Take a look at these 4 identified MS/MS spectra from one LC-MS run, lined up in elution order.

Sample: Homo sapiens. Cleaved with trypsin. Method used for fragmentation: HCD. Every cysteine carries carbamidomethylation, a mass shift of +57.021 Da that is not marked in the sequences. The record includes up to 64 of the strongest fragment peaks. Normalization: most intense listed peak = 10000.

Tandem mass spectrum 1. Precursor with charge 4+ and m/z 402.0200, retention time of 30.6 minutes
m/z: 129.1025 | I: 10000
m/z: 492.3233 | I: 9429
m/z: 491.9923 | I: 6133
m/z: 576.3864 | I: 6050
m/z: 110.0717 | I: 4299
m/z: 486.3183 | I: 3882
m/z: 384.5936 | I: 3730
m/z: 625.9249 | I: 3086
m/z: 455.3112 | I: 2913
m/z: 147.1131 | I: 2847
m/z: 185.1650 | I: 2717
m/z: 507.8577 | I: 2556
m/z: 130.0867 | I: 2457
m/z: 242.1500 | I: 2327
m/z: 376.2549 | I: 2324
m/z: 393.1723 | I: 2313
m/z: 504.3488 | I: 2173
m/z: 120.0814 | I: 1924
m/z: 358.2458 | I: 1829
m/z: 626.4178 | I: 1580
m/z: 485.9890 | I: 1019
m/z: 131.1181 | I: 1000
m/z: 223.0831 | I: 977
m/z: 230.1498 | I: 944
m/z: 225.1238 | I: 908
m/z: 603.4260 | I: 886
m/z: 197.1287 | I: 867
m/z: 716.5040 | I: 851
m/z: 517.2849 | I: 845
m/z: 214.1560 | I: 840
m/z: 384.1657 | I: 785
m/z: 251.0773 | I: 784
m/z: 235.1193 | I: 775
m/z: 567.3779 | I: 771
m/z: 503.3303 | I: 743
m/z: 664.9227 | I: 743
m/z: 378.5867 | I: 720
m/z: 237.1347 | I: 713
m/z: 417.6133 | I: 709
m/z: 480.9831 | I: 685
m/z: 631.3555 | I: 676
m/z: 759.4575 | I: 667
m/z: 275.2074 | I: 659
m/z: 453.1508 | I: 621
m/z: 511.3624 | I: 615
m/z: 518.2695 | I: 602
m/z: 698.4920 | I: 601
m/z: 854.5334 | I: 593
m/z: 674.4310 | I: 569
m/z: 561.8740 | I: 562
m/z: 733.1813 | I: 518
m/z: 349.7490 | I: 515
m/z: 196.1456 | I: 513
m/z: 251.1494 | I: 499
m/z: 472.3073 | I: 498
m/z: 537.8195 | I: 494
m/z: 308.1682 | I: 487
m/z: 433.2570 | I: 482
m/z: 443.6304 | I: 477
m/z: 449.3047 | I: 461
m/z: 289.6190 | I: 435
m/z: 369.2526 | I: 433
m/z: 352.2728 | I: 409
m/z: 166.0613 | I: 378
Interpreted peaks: y_1+ at 147.1131; y_2+ at 275.2074; y_3+ at 376.2549; y_4+ at 504.3488; y_5+ at 603.4260; y_6+ at 716.5040; y_9++ at 507.8577; y_10++ at 576.3864; y_10+++ at 384.5936; y_11++ at 625.9249; y_11+++ at 417.6133; y_12+++ at 455.3112; b_2+ at 242.1500; y_1-H2O+ at 129.1025; y_1-NH3+ at 130.0867; y_3-H2O+ at 358.2458; y_6-H2O+ at 698.4920; y_6-H2O++ at 349.7490; y_10-H2O++ at 567.3779; b_2-NH3+ at 225.1238; b_6-NH3+ at 631.3555; a_2+ at 214.1560; int KT at 230.1498; int VH at 237.1347; immonium H at 110.0717
Best match: IQLVHGLKLVKTKK
Confidence in the match: firm
Precursor neutral mass: 1604.051 Da | Stretches of unproven order: I1-Q2, G6-K8

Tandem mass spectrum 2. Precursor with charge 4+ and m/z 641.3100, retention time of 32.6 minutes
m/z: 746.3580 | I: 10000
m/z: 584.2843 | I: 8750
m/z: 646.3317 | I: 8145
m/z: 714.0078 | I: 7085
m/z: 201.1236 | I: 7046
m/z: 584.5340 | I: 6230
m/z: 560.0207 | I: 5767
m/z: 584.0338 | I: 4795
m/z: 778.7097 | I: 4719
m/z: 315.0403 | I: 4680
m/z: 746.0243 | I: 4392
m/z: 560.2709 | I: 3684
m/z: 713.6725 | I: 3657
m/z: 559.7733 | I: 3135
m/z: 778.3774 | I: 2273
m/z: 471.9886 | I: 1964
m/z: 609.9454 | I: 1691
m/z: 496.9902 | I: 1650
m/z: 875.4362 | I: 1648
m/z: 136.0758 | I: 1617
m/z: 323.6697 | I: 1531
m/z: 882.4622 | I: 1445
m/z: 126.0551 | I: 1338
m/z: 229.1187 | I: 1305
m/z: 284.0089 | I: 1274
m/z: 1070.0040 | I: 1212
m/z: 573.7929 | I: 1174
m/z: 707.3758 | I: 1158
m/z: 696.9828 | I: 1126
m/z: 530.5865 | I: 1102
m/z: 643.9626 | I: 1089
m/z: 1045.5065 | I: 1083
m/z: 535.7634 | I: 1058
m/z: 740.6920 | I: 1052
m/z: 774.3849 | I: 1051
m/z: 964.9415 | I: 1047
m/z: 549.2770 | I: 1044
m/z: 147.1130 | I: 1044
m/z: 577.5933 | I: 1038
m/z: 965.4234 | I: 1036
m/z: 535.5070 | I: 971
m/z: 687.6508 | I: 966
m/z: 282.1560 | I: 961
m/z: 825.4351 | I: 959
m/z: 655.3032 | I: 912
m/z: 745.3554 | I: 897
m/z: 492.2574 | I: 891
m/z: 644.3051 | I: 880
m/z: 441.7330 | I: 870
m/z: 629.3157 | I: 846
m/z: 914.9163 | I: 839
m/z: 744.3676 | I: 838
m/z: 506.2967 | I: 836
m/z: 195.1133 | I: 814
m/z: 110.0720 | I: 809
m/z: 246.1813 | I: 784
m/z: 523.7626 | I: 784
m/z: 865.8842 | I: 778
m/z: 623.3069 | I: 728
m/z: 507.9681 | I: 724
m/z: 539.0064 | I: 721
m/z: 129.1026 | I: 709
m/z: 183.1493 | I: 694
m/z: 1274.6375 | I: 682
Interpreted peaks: y_1+ at 147.1130; y_2+ at 246.1813; y_4+ at 506.2967; y_6+ at 707.3758; y_9++ at 523.7626; y_14+++ at 530.5865; y_17++ at 964.9415; y_19++ at 1070.0040; y_19+++ at 713.6725; y_20+++ at 746.0243; y_20++++ at 559.7733; y_21+++ at 778.3774; y_21++++ at 584.0338; b_2+ at 229.1187; y_1-H2O+ at 129.1026; a_2+ at 201.1236; immonium H at 110.0720; immonium Y at 136.0758; y_20++++ 13C at 560.0207; y_20++++ 13C2 at 560.2709; y_21++++ 13C at 584.2843; y_21++++ 13C2 at 584.5340; y_19+++ 13C at 714.0078; y_20+++ 13C at 746.3580; y_21+++ 13C at 778.7097
Best match: DLPPPISHDGSRQDMAHSNPYVK with an M+1 precursor
Confidence in the match: good
Precursor neutral mass: 2561.211 Da (M+1 peak) | Stretches of unproven order: D1-L2, P5-I6, S7-D9, G10-D14, M15-H17, S18-N19, P20-Y21

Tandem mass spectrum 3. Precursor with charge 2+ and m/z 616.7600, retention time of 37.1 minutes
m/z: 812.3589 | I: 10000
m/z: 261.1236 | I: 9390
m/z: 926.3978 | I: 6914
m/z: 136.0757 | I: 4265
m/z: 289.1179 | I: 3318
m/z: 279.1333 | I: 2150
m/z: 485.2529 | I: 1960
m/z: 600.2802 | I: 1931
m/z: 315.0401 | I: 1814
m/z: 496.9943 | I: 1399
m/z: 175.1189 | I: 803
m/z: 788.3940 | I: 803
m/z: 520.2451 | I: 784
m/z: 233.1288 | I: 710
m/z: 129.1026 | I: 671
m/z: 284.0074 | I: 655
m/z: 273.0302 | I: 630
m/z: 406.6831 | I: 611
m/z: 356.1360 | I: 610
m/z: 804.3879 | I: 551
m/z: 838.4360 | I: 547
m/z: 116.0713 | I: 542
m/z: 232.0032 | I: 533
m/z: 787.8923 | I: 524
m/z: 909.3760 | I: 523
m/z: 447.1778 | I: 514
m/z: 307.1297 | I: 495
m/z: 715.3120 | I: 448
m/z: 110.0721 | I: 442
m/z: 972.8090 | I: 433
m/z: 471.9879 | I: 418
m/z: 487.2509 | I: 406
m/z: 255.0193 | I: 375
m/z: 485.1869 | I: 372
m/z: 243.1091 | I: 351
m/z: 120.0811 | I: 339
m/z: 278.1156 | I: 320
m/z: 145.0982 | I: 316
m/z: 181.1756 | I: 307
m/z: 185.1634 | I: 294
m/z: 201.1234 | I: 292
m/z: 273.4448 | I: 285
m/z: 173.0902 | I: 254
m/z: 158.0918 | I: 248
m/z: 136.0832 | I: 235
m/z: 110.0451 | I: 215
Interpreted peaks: y_1+ at 175.1189; y_3+ at 485.2529; y_4+ at 600.2802; y_5+ at 715.3120; y_6+ at 812.3589; y_6++ at 406.6831; y_7+ at 926.3978; b_2+ at 307.1297; y_1-NH3+ at 158.0918; y_7-NH3+ at 909.3760; b_2-H2O+ at 289.1179; a_1+ at 116.0713; a_2+ at 279.1333; int YN at 278.1156; immonium F at 120.0811; immonium Y at 136.0757
Best match: (ac)-TYNPDDYFR
Confidence in the match: good
Precursor neutral mass: 1231.505 Da | Stretches of unproven order: T1-Y2, Y7-F8

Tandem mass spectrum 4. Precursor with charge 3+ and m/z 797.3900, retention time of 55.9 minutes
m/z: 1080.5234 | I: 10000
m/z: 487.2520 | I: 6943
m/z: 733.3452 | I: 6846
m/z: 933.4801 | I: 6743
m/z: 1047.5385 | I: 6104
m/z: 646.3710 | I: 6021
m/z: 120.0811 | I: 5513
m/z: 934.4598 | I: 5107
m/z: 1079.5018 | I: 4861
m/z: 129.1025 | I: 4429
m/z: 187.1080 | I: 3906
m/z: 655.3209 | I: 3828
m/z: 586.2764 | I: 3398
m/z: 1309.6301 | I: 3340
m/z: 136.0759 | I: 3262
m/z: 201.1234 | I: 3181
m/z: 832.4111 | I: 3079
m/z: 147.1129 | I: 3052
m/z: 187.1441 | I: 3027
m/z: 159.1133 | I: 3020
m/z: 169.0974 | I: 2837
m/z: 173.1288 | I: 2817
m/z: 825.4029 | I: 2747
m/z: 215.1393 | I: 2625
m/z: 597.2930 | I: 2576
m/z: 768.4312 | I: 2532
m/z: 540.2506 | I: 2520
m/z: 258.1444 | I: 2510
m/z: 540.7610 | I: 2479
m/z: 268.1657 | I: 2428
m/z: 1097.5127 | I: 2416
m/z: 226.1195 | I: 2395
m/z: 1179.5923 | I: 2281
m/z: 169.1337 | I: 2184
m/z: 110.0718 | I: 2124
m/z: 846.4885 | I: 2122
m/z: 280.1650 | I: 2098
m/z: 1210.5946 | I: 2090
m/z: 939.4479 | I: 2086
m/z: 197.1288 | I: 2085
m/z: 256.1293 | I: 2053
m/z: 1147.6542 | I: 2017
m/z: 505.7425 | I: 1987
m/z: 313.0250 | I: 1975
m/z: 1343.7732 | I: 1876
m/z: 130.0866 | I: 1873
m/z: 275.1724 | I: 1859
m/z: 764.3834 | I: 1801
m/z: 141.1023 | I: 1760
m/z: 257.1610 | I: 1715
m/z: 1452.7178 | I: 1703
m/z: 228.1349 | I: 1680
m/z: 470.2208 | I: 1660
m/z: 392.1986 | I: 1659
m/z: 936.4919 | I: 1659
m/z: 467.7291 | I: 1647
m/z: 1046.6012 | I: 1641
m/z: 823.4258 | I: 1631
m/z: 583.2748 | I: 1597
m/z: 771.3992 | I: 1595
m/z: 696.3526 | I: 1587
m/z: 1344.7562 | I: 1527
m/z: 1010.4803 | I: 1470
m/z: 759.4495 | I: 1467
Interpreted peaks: y_1+ at 147.1129; y_3+ at 392.1986; y_5+ at 586.2764; y_6+ at 733.3452; y_7+ at 832.4111; y_9+ at 1080.5234; y_9++ at 540.7610; y_10+ at 1179.5923; b_2+ at 197.1288; b_5+ at 583.2748; b_6+ at 696.3526; b_7+ at 825.4029; b_8+ at 939.4479; b_9+ at 1010.4803; b_10+ at 1097.5127; b_11+ at 1210.5946; y_1-H2O+ at 129.1025; y_1-NH3+ at 130.0866; b_10-H2O+ at 1079.5018; b_19-H2O++ at 1047.5385; a_2+ at 169.1337; immonium H at 110.0718; immonium F at 120.0811
Best match: VPQEELENASLVFTVFGHNMK with an M+1 precursor
Confidence in the match: good
Precursor neutral mass: 2389.148 Da (M+1 peak) | Stretches of unproven order: V1-P2, Q3-E5, F13-T14, G17-H18, N19-M20